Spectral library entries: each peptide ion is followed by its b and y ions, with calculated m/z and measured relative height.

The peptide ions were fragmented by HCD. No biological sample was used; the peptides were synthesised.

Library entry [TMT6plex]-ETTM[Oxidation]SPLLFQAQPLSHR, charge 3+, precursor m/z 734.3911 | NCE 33
175.12 21 y(1)
305.18 10 y(5)^2
312.18 9 y(2)
359.21 4 b(1)
399.21 15 y(3)
404.72 2 y(7)^2
468.75 3 y(8)^2
512.29 6 y(4)
542.29 9 y(9)^2
561.31 11 b(3)
598.83 4 y(10)^2
609.35 100 y(5)
703.90 4 y(12)^2
708.34 23 b(4)
737.41 31 y(6)
795.38 57 b(5)
808.44 63 y(7)
936.50 38 y(8)
1005.51 50 b(7)
1083.57 45 y(9)
1118.60 21 b(8)
1196.65 10 y(10)
1265.66 7 b(9)
1309.74 3 y(11)

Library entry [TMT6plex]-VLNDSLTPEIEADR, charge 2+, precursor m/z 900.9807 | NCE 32
175.12 100 y(1)
290.15 5 y(2)
329.24 89 b(1)
361.18 36 y(3)
442.32 41 b(2)
490.23 10 y(4)
556.37 19 b(3)
603.31 34 y(5)
671.39 93 b(4)
732.35 2 y(6)
758.42 25 b(5)
829.41 48 y(7)
871.51 35 b(6)
930.45 21 y(8)
972.56 66 b(7)
1043.54 11 y(9)
1130.57 81 y(10)
1198.65 23 b(9)
1245.60 15 y(11)
1311.74 7 b(10)
1359.64 31 y(12)
1440.78 10 b(11)
1472.72 48 y(13)
1511.82 2 b(12)
1626.84 20 b(13)

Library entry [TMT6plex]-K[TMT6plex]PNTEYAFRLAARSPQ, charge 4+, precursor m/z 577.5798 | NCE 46
147.08 36 y(1)
244.13 84 y(2)
294.22 40 b(1)^2
331.16 15 y(3)
399.77 21 b(3)^2
450.29 24 b(4)^2
487.26 6 y(4)
514.81 100 b(5)^2
522.63 5 b(9)^3
523.30 6 y(9)^2
558.30 16 y(5)
558.82 3 y(10)^2
560.33 5 b(10)^3
584.01 9 b(11)^3
587.43 20 b(1)
596.34 54 b(6)^2
607.69 12 b(12)^3
629.34 33 y(6)
631.86 40 b(7)^2
640.35 18 y(11)^2
704.87 8 y(12)^2
705.40 9 b(8)^2
742.42 32 y(7)
755.39 4 y(13)^2
812.42 4 y(14)^2
860.94 26 y(15)^2

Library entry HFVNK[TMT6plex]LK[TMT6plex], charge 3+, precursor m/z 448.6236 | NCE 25
285.13 29 b(2)
376.28 7 y(1)
384.20 3 b(3)
423.81 4 y(3)^2
428.26 6 b(5)^2
480.83 25 y(4)^2
484.80 3 b(6)^2
489.36 5 y(2)
530.37 100 y(5)^2
603.90 80 y(6)^2

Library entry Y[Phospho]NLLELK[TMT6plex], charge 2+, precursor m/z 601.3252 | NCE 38
358.08 100 b(2)
376.28 54 y(1)
471.16 44 b(3)
489.36 60 y(2)
584.25 1 b(4)
618.40 77 y(3)
731.49 48 y(4)
844.57 10 y(5)

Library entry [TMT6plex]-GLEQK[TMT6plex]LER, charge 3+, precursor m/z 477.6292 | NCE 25
175.12 100 y(1)
451.78 40 y(5)^2
507.82 40 b(5)^2
529.32 20 b(3)
564.36 30 b(6)^2
628.88 100 b(7)^2

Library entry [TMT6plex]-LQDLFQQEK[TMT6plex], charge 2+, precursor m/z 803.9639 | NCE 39
343.25 40 b(1)
376.28 46 y(1)
471.31 24 b(2)
505.32 22 y(2)
586.34 100 b(3)
633.38 22 y(3)
699.42 31 b(4)
761.44 17 y(4)
846.49 19 b(5)
908.50 14 y(5)
974.55 14 b(6)
1021.59 16 y(6)
1102.61 6 b(7)
1136.61 6 y(7)
1231.65 5 b(8)
1264.67 4 y(8)